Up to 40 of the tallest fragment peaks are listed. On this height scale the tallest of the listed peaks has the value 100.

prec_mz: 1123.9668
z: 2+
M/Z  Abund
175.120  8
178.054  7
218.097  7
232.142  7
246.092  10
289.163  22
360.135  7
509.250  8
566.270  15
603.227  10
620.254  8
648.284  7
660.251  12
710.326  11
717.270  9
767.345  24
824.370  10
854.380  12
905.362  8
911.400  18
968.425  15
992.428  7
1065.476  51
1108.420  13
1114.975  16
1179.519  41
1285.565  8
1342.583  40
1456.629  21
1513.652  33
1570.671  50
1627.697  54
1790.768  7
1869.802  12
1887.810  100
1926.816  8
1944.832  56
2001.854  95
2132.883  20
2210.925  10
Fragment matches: -
Likeliest peptide: no reliable match

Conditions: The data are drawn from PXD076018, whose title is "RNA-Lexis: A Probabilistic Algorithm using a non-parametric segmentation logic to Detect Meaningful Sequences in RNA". Origin (species): Homo sapiens. Protein cleavage by trypsin. Spectra from Orbitrap Exploris 480. Peaks come from MaxQuant's processed lists, in which most multiply charged fragments are given as 1+.